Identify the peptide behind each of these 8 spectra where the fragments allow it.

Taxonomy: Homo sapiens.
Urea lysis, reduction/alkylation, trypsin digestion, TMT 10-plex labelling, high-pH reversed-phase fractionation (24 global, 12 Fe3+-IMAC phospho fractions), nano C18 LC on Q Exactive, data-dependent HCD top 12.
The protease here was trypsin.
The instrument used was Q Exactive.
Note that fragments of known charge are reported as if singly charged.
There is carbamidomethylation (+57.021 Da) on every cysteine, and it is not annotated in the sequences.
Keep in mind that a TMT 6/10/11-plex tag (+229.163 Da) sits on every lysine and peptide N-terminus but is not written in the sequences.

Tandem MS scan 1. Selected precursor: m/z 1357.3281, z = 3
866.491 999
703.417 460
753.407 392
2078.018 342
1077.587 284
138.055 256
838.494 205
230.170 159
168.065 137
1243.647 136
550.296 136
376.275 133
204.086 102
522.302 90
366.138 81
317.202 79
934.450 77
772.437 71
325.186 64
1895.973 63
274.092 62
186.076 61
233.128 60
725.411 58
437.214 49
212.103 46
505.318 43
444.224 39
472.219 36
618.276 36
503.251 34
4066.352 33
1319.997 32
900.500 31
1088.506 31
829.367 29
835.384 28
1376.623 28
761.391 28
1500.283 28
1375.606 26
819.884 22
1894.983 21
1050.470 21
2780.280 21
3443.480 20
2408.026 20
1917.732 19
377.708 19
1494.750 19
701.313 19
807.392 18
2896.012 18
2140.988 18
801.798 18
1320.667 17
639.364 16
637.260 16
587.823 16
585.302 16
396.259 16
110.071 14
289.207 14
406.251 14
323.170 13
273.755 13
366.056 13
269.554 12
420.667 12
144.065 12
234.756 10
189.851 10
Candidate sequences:
#1 SPPQNIPNPYLEDTVPINVCGGHSQQQS(ph)PTEK (confidence 0.90)
PTMs: phosphorylation on S28
Fragment annotation: 866.491 = b6; 703.417 = y4; 753.407 = b5; 2078.018 = y17-H3PO4; 1077.587 = b8; 838.494 = a6; 230.170 = whole tag; 1243.647 = y9-H3PO4; 550.296 = internal-PPQNI; 376.275 = y1; 317.202 = b1; 934.450 = y15-H3PO4^2; 772.437 = y5-H3PO4; 325.186 = internal-NIP; 725.411 = a5; 437.214 = internal-PPQN; 212.103 = internal-PN; 505.318 = y2; 472.219 = internal-PNPY; 618.276 = internal-PYLED; 503.251 = internal-PYLE; 900.500 = y6-H3PO4; 1088.506 = y17^2; 1894.983 = b15; 1494.750 = y12-H3PO4; 1320.667 = b10-NH3; 639.364 = b4; 585.302 = internal-PNPYL; 110.071 = H immonium; 289.207 = a1; 323.170 = internal-PPQ

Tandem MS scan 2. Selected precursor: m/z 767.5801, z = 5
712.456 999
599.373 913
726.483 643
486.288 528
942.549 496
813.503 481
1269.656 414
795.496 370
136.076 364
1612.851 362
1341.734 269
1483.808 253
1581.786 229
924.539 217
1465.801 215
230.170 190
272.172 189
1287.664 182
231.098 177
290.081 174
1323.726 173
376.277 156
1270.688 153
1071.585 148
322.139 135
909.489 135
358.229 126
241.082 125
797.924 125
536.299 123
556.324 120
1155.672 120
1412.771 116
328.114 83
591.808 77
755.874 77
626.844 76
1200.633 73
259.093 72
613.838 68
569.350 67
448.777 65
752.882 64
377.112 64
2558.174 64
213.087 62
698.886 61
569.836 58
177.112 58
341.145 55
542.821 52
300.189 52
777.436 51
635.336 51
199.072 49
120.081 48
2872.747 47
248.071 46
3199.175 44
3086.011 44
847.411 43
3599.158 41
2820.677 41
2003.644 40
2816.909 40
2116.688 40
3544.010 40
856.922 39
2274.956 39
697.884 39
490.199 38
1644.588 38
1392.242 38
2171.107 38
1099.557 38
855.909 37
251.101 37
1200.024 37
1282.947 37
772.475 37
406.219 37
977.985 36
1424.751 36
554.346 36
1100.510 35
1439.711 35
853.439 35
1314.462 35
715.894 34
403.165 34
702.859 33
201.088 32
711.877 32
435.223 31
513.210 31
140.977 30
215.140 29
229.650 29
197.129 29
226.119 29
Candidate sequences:
#1 QQLLTEEESYALSCEIEAAADASTTS(ph)PKPR (confidence 0.98)
PTMs: phosphorylation on S26
Fragment annotation: 712.456 = b4; 599.373 = b3; 726.483 = y4; 486.288 = b2; 942.549 = b6; 813.503 = b5; 1269.656 = b9-H2O; 795.496 = b5-H2O; 136.076 = Y immonium; 1612.851 = y14-H3PO4; 1341.734 = y11-H3PO4; 1483.808 = y13-H3PO4; 1581.786 = y13; 924.539 = b6-H2O; 230.170 = whole tag; 272.172 = y2; 1287.664 = b9; 231.098 = internal-TE; 290.081 = internal-CE; 1270.688 = y10-H3PO4; 1071.585 = b7; 322.139 = internal-SYA; 358.229 = b1; 241.082 = internal-EE-H2O; 1155.672 = y9-H3PO4; 1412.771 = y12-H3PO4; 591.808 = y8^2; 755.874 = y12^2; 1200.633 = b8; 259.093 = internal-EE; 448.777 = y6-H3PO4^2; 377.112 = internal-SCE; 213.087 = internal-TE-H2O; 542.821 = y8-H3PO4^2; 248.071 = internal-SC; 847.411 = y14-NH3^2; 490.199 = internal-LSCE; 251.101 = internal-SY; 1100.510 = y18^2; 1439.711 = y11; 403.165 = internal-CEI; 201.088 = internal-EA; 435.223 = internal-SYAL; 215.140 = internal-LT; 197.129 = internal-LT-H2O

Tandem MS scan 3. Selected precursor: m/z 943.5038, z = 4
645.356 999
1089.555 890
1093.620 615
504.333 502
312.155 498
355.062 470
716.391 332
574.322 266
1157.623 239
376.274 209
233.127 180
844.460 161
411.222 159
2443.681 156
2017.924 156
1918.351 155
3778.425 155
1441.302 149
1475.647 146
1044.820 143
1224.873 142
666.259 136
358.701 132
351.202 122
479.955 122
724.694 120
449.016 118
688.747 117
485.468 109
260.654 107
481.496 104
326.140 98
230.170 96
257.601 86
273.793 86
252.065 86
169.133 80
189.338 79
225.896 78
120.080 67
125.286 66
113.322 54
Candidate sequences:
#1 AAMAAAQSGTPGPVFVELPVDVLYPYFM(ox)VQK (confidence 0.90)
PTMs: oxidation on M28
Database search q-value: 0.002
Fragment annotation: 645.356 = b5; 1089.555 = b10; 1093.620 = y7-CH4SO; 504.333 = y2; 312.155 = internal-PVD; 716.391 = b6; 574.322 = b4; 1157.623 = y7; 376.274 = y1; 844.460 = b7; 411.222 = internal-PVDV; 351.202 = internal-PGPV; 230.170 = whole tag; 120.080 = F immonium

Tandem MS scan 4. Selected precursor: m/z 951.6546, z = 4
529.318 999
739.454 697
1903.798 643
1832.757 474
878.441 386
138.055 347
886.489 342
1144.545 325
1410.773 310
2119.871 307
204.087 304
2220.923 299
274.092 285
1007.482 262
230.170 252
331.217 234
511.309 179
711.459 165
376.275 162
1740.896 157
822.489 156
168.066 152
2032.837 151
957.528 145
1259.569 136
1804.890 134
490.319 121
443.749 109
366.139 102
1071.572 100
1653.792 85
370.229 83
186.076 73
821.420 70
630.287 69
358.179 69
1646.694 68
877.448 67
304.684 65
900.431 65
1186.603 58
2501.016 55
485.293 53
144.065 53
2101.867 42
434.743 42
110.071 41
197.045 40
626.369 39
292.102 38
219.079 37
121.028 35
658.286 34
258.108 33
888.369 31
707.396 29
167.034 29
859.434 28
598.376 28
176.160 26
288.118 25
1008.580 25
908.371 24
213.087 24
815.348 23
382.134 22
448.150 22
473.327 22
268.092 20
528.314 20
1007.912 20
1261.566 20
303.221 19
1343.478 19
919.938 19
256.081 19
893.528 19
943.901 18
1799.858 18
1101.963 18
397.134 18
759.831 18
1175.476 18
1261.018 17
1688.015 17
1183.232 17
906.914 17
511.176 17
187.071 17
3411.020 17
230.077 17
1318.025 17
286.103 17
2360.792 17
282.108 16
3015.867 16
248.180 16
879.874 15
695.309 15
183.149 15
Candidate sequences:
#1 TPTPLM(ox)ANDSTETS(ph)EAGEEEEDHEGDSENK (confidence 0.50)
#2 TPTPLM(ox)ANDS(ph)TETSEAGEEEEDHEGDSENK (confidence 0.20)
#3 TPTPLM(ox)ANDSTET(ph)SEAGEEEEDHEGDSENK (confidence 0.20)
#4 TPTPLM(ox)ANDST(ph)ETSEAGEEEEDHEGDSENK (confidence 0.10)
The site of the modification is ambiguous.
Fragment annotation (top candidate): 529.318 = b3; 739.454 = b5; 1903.798 = y15; 1832.757 = y14; 878.441 = y6; 886.489 = b6; 1144.545 = y8; 1007.482 = y7; 230.170 = whole tag; 331.217 = b1; 511.309 = b3-H2O; 711.459 = a5; 376.275 = y1; 822.489 = b6-CH4SO; 2032.837 = y16; 957.528 = b7; 1259.569 = y9; 490.319 = y2; 1071.572 = b8; 821.420 = y5; 630.287 = y9^2; 358.179 = internal-PLM(ox); 1646.694 = y12; 1186.603 = b9; 2101.867 = y17-H3PO4; 110.071 = H immonium; 626.369 = b4; 219.079 = internal-M(ox)A; 658.286 = internal-PLM(ox)AND; 258.108 = internal-EAG; 888.369 = y13^2; 598.376 = a4; 908.371 = y14-NH3^2; 382.134 = internal-EDH; 448.150 = internal-M(ox)AND; 1007.912 = y16-H2O^2; 303.221 = a1; 893.528 = b7-CH4SO; 1101.963 = y18-H3PO4^2; 511.176 = internal-EEDH; 187.071 = internal-GE; 230.077 = internal-ND; 1318.025 = y22-H3PO4^2

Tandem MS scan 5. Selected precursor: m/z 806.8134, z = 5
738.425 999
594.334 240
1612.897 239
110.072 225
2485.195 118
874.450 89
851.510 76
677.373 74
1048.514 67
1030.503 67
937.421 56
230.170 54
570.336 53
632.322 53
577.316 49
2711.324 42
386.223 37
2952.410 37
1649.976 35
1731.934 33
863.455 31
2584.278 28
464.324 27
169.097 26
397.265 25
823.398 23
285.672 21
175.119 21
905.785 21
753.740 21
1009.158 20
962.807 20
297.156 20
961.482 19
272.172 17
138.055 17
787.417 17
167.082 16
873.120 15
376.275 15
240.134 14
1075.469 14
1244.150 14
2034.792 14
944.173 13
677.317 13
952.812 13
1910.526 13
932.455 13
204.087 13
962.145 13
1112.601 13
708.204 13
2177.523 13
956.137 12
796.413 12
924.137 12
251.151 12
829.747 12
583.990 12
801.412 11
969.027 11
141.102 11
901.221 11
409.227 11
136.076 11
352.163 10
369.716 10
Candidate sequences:
#1 SS(ph)PQLDPLRKSPT(ph)MEQAVQTASAHLPAPAAVGR (confidence 0.25)
#2 SS(ph)PQLDPLRKS(ph)PTMEQAVQTASAHLPAPAAVGR (confidence 0.20)
#3 SS(ph)PQLDPLRKSPTMEQAVQTAS(ph)AHLPAPAAVGR (confidence 0.15)
#4 S(ph)SPQLDPLRKSPT(ph)MEQAVQTASAHLPAPAAVGR (confidence 0.10)
The site of the modification is ambiguous.
Fragment annotation (top candidate): 738.425 = y8; 110.072 = H immonium; 2485.195 = b17; 851.510 = y9; 937.421 = b6; 230.170 = whole tag; 570.336 = y6; 386.223 = b2-H3PO4; 1649.976 = b11-H3PO4; 2584.278 = b18; 169.097 = internal-PA; 285.672 = y6^2; 175.119 = y1; 240.134 = internal-APA; 962.145 = b21^3; 251.151 = internal-HL; 141.102 = internal-PA-CO; 369.716 = y8^2

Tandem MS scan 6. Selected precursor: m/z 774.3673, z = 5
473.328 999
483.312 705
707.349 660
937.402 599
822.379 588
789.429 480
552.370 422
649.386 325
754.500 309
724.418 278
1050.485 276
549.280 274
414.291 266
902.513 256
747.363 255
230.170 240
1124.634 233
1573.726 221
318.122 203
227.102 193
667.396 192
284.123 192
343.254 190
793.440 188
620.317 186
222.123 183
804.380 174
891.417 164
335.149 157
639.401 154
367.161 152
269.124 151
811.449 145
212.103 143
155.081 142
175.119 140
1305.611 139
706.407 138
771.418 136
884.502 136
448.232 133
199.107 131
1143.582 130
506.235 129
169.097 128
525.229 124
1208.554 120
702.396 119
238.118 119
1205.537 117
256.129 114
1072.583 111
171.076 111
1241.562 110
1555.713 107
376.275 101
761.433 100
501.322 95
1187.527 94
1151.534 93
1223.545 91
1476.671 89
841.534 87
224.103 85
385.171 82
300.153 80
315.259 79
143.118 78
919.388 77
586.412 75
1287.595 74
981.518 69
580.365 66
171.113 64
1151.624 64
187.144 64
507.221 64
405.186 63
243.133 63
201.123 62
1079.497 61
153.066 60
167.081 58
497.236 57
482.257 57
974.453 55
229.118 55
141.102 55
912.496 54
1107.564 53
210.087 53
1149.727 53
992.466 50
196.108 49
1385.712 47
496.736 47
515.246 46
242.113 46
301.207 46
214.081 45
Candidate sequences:
#1 LAS(ph)PSGSTSSGLEVVAPEGTSAPGGGPGTLDDSATICR (confidence 0.90)
#2 LASPS(ph)GSTSSGLEVVAPEGTSAPGGGPGTLDDSATICR (confidence 0.10)
The site of the modification is ambiguous.
PTMs: phosphorylation on S3
Fragment annotation (top candidate): 483.312 = b3-H3PO4; 707.349 = y6; 937.402 = y8; 822.379 = y7; 724.418 = b6-H3PO4; 1050.485 = y9; 549.280 = y4; 414.291 = b2; 747.363 = b5-H2O; 230.170 = whole tag; 1573.726 = y16; 318.122 = y2-NH3; 227.102 = internal-PE; 667.396 = b5-H3PO4; 284.123 = internal-PEG; 343.254 = b1; 620.317 = y5; 804.380 = b6-H2O; 891.417 = b7-H2O; 335.149 = y2; 269.124 = internal-PGGG; 811.449 = b7-H3PO4; 212.103 = internal-PGG; 155.081 = internal-PG; 175.119 = y1; 1305.611 = y12; 448.232 = y3; 199.107 = internal-PE-CO; 1143.582 = b11-H3PO4; 169.097 = internal-AP; 1208.554 = y11; 238.118 = internal-SAP-H2O; 256.129 = internal-SAP; 1241.562 = b11; 1555.713 = y16-H2O; 1151.534 = y10; 1223.545 = b11-H2O; 1476.671 = y15; 224.103 = internal-PSG-H2O; 385.171 = internal-PEGT; 300.153 = internal-GLE; 315.259 = a1; 143.118 = internal-GL-CO; 919.388 = y8-H2O; 1287.595 = y12-H2O; 580.365 = b4-H3PO4; 171.113 = internal-GL; 243.133 = internal-LE; 201.123 = internal-EV-CO; 1079.497 = b9-H2O; 229.118 = internal-EV; 141.102 = internal-AP-CO; 912.496 = b8-H3PO4; 992.466 = b8-H2O; 1385.712 = b13-H3PO4; 242.113 = internal-PSG

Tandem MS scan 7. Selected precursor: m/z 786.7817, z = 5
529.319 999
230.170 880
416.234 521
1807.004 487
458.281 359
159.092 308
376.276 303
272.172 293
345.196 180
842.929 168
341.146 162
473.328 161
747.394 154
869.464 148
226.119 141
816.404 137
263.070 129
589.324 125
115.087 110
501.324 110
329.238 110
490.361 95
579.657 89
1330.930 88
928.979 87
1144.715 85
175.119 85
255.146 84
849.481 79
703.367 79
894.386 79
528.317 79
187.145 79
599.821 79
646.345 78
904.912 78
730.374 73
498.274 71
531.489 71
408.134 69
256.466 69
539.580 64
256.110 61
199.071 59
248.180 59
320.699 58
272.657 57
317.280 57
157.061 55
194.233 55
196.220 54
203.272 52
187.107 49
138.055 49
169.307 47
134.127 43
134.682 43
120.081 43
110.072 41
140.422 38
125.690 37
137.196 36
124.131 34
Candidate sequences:
#1 VEMGTSSQNDVDM(ox)SWIPQETLNQINKAS(ph)PR (confidence 0.80)
#2 VEMGTSSQNDVDM(ox)SWIPQET(ph)LNQINKASPR (confidence 0.10)
The site of the modification is ambiguous.
Fragment annotation (top candidate): 230.170 = whole tag; 1807.004 = y14-H3PO4; 458.281 = b2; 159.092 = W immonium; 272.172 = y2; 747.394 = b5; 816.404 = b6-H2O; 589.324 = b3; 329.238 = b1; 175.119 = y1; 255.146 = y2-NH3; 646.345 = b4

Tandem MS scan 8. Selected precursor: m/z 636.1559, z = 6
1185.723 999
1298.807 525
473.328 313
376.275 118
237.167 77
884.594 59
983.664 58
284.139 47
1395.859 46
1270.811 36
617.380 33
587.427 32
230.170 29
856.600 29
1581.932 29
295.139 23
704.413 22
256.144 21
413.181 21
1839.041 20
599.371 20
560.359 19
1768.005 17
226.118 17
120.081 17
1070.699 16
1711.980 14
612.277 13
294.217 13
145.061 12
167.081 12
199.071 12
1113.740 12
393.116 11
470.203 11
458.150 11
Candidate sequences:
#1 KPSLVSDLPWEGAAPQS(ph)PSFSGSEDSGSPK (confidence 0.50)
#2 KPSLVSDLPWEGAAPQSPSFS(ph)GSEDSGSPK (confidence 0.15)
#3 KPSLVSDLPWEGAAPQSPSFSGS(ph)EDSGSPK (confidence 0.15)
#4 KPSLVSDLPWEGAAPQSPS(ph)FSGSEDSGSPK (confidence 0.15)
The site of the modification is ambiguous.
Fragment annotation (top candidate): 1185.723 = b7; 1298.807 = b8; 473.328 = y2; 376.275 = y1; 237.167 = y2^2; 884.594 = b4; 983.664 = b5; 284.139 = internal-PW; 1395.859 = b9; 1270.811 = a8; 617.380 = y4; 587.427 = b1; 230.170 = whole tag; 856.600 = a4; 1581.932 = b10; 704.413 = y5; 256.144 = internal-PW-CO; 413.181 = internal-PWE; 1839.041 = b13; 599.371 = y4-H2O; 560.359 = y3; 1768.005 = b12; 226.118 = internal-PQ; 120.081 = F immonium; 1070.699 = b6; 612.277 = internal-PWEGAA; 294.217 = b1^2; 145.061 = internal-SG; 393.116 = internal-PQS(ph); 470.203 = internal-PWEG